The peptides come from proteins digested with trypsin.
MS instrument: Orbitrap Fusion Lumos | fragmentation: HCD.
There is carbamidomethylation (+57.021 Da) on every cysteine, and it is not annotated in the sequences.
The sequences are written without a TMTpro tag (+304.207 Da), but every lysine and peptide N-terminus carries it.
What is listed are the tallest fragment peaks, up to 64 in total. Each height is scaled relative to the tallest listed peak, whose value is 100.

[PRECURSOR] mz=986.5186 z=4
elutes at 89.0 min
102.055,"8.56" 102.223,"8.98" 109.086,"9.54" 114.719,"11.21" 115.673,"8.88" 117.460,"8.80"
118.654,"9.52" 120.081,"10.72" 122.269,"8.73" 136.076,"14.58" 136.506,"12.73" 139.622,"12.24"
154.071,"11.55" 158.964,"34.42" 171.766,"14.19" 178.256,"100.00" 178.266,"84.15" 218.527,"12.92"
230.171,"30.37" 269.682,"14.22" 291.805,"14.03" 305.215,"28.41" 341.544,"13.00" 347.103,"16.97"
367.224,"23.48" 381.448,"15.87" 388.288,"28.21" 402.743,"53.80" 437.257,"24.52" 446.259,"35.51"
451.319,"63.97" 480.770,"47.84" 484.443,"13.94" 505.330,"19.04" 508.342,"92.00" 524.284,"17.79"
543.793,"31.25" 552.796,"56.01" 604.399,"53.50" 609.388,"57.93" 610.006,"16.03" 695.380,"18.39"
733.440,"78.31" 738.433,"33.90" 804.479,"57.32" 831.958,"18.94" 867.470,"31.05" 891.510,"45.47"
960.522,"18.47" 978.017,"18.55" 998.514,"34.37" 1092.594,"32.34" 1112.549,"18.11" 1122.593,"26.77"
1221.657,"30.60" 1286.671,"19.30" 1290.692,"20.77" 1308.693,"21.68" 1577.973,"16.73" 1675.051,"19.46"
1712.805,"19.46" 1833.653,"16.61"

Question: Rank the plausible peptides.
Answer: {"SLVEASSSGVSVLSLCEKGDAM(ox)IMEETGK": "probable", "SLVEASSSGVSVLSLCEKGDAMIM(ox)EETGK": "unlikely"}

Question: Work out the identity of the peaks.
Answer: 102.06 = immonium E, 305.22 = tag ion, 451.32 = y1, 505.33 = b2, 508.34 = y2, 604.40 = b3, 609.39 = y3, 733.44 = b4, 738.43 = y4, 804.48 = b5, 867.47 = y5, 891.51 = b6, 960.52 = b7-H2O, 998.51 = y6, 1122.59 = b9, 1221.66 = b10, 1290.69 = b11-H2O, 1308.69 = b11

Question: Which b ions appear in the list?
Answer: b2, b3, b4, b5, b6, b9, b10 and b11.

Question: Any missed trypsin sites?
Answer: 1, located after K18.

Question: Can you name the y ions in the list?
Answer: y1, y2, y3, y4, y5 and y6.